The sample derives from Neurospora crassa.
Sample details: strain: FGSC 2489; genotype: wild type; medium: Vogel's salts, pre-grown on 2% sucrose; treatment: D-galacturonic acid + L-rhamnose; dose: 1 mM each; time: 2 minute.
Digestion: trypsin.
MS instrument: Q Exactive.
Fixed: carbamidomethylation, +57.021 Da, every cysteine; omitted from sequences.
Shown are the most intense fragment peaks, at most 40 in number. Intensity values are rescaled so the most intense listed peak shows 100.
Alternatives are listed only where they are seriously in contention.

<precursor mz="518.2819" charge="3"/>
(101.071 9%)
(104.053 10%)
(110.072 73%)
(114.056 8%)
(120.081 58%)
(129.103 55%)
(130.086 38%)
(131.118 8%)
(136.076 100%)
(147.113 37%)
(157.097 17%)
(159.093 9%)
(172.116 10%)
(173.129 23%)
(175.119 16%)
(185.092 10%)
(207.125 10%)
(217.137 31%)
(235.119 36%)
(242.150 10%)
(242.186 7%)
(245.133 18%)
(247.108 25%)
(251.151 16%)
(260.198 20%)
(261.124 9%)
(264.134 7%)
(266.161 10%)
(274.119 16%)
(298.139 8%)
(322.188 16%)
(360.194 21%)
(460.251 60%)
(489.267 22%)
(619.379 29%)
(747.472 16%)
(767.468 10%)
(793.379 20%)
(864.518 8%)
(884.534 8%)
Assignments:
y1: 147.113
y2: 260.198
y7: 767.468
y8: 864.518
y1-H2O: 129.103
y1-NH3: 130.086
y2-H2O: 242.186
b2-H2O: 274.119
a1: 101.071
a2: 264.134
internal AHL: 322.188
imm. H: 110.072
imm. Y: 136.076
Plausible peptides:
1. QYPHYPSVAHLLK (0.90)
Precursor mass error: +2.6 ppm | Share of listed intensity explained: 43% | Cleavages seen: 4 of 12 | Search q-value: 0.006 | Source protein: Pyruvate dehydrogenase X component (NCU00050, Q7RWS2) | Position in protein: 169-181 | Species: Neurospora crassa | Order taken from the database: Q1-Y5, S7-L11